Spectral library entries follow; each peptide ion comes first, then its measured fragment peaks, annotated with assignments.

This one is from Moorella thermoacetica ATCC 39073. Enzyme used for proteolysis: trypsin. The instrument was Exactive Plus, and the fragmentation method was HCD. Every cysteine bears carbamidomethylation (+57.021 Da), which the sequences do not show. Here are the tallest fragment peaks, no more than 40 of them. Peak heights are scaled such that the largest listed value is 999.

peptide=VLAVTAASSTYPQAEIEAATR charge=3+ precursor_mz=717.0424
173.092 44 int. TA
175.119 155 y1
185.165 274 a2
198.123 71 int. PQ-CO
213.159 304 b2
226.118 335 int. PQ
254.149 45
276.166 66 y2
284.196 287 b3
297.155 108 int. PQA
347.202 65 y3
355.270 59 a4
367.235 48
383.265 52 b4
414.235 46
418.240 193 y4
426.197 98 int. PQAE
438.270 60
456.280 45
485.751 51 y9-H2O++
527.315 62
534.769 127 y10-NH3++
543.282 469 y10++
547.283 265 y5
555.350 65 b6
624.813 54 y11++
626.389 86 b7
660.367 297 y6
661.379 47
695.409 57 b8-H2O
713.421 59 b8
789.409 315 y7
860.446 585 y8
865.479 64
971.481 77 y9-NH3
972.498 63
988.505 167 y9
1050.521 47
1085.557 999 y10
1248.620 94 y11
Estimated confidence: firm, 99%

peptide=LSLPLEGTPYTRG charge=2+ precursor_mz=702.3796
101.071 86
102.055 75 immonium E
110.071 210
115.087 58
120.081 214
129.102 490
130.086 82
136.076 260 immonium Y
143.118 113
147.113 126
157.134 72
159.091 103
171.113 65
171.149 62
173.128 132 a2
175.119 256
183.113 122 b2-H2O
183.149 689 int. LP-CO
185.128 67
201.123 269 b2
211.144 541 int. LP
296.196 221 b3-H2O
340.187 257 int. PLE
341.184 73
480.246 73
498.256 83 int. PLEGT
536.774 183 y10-H2O++
545.779 708 y10++
576.276 61 y5-NH3
593.304 651 y5
602.322 114 y11++
609.271 81
694.352 138 y6
751.371 744 y7
862.400 117 y8-H2O
880.415 781 y8
950.451 63
993.499 355 y9
1040.560 95
1090.551 999 y10
Estimated confidence: firm, 99%

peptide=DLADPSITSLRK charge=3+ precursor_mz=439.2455
102.055 75
110.072 53
120.081 335
129.102 460 y1-H2O
130.086 109 y1-NH3
136.076 234
141.102 74
143.118 98
147.113 205 y1
157.097 55 int. PS-CO
167.081 207 int. PS-H2O
175.119 107
183.113 146
185.092 172 int. PS
200.139 65 y3-NH3++
201.123 999 a2
226.118 142
229.118 183 b2
244.129 85
250.119 65
280.165 53
285.155 66
307.143 57
310.176 101
407.191 58
424.219 152
451.277 463 y8++
485.308 65
503.332 77 y4
594.324 164
604.378 276 y5
615.256 99
633.269 178
648.358 53
665.363 79
717.461 144 y6
763.381 55
804.493 176 y7
812.428 54
901.547 64 y8
Estimated confidence: firm, 99%

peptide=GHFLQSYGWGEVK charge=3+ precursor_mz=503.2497
110.072 216 immonium H
120.081 363 immonium F
129.066 72
129.102 390 y1-H2O
130.086 145 y1-NH3
136.076 980 immonium Y
143.118 166
147.113 181 y1
149.045 203
157.133 153
159.091 175 immonium W
167.055 316
171.113 69
173.129 65
175.119 289
183.113 113
183.149 90
185.128 67
195.088 137 b2
201.123 150
229.118 93
239.095 117
244.109 72
246.181 118 y2
281.051 124
283.144 64 b5-H2O++
299.061 999
342.159 195 b3
344.976 209
359.028 179
415.036 370
432.245 170 y4
455.242 76 b4
582.801 107
618.322 65 y5
625.318 75
639.342 213
670.331 75 b6
675.345 276 y6
696.856 176
Estimated confidence: firm, 99%

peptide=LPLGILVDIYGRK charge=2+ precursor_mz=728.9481
102.055 189
110.071 396
120.080 999
129.102 886 y1-H2O
130.086 177 y1-NH3
136.075 646 immonium Y
147.112 267 y1
159.091 250
169.133 196
171.112 170 int. LG
173.128 423
175.118 551
183.148 803 a2
185.164 190
199.180 242
201.122 455
211.143 767 b2
268.164 432 int. PLG
330.110 318
353.253 393 a4
381.248 742 b4
443.193 333
445.193 183
466.336 328 a5
494.331 375 b5
623.877 158 y11++
636.381 407 y5
672.402 795 y12++
735.339 164
751.407 494 y6
850.473 616 y7
898.495 341
899.498 514
900.501 541
963.558 920 y8
1029.466 210
1076.646 193 y9
1133.663 664 y10
1142.548 172
1246.750 427 y11
Estimated confidence: firm, 99%